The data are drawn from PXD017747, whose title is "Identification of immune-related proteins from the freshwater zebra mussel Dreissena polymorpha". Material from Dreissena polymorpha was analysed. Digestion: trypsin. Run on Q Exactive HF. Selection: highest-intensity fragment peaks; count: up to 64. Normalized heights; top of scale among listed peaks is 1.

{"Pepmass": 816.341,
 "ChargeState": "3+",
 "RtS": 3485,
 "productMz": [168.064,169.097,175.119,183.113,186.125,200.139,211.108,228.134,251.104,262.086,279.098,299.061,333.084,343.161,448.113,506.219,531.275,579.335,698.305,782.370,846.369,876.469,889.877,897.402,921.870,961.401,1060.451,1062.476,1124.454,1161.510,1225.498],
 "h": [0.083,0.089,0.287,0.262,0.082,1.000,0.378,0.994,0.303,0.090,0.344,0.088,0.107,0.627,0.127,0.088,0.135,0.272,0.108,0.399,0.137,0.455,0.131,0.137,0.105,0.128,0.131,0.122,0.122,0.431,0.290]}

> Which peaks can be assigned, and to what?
[(175.119, "y1"), (846.369, "y6"), (961.401, "y7"), (1124.454, "y8"), (1225.498, "y9"), (698.305, "y11²⁺"), (921.870, "y15²⁺"), (228.134, "b2"), (343.161, "b3"), (506.219, "b4"), (782.370, "y6-CH4SO"), (897.402, "y7-CH4SO"), (1161.510, "y9-CH4SO"), (211.108, "b2-NH3"), (200.139, "a2"), (251.104, "DY-CO internal"), (279.098, "DY internal"), (333.084, "C[+57.0215]GD internal"), (448.113, "C[+57.0215]GDD internal")]

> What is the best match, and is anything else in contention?
NLDYVC[+57.0215]GDDGLTYDNHC[+57.0215]LM[+15.9949]R
Reliability: 99%
Other possibilities: none found